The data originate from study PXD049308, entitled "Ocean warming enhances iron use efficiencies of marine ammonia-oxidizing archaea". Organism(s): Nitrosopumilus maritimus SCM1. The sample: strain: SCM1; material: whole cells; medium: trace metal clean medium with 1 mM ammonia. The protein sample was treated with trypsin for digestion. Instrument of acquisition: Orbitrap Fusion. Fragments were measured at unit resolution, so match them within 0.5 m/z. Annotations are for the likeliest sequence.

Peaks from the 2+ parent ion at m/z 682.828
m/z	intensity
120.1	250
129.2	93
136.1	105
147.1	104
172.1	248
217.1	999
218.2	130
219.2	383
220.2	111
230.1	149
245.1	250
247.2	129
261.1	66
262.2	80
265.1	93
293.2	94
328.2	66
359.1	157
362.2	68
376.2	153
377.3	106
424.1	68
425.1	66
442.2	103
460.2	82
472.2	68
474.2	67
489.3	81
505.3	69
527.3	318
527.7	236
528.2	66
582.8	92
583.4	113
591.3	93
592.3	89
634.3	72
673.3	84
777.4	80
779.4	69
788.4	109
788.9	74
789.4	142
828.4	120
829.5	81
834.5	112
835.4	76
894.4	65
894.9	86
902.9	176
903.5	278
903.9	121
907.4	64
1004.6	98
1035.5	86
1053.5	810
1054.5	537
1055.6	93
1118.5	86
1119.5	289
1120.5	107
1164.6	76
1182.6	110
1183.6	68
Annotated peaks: {"147.1": "y(1) +K", "261.1": "y(2) +N", "376.2": "y(3) +D", "489.3": "y(4) +I", "788.4": "y(7) +GNQ", "1118.5": "y(10) +DTN", "247.2": "b(2) +VF", "362.2": "b(3) +D", "634.3": "b(6) +TNG", "129.2": "y(1)-H2O", "359.1": "y(3)-NH3", "472.2": "y(4)-NH3", "219.2": "a(2)", "120.1": "imm F"}
First choice: VFDTNGNQIDNK (confidence 90%)
Modified residues: none | Backbone bonds with an ion: 8 of 11 | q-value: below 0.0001 | Protein's organism: Nitrosopumilus maritimus | Precursor neutral mass: 1363.641 Da | Order not shown by the fragments: V1-F2, T4-N5, N7-Q8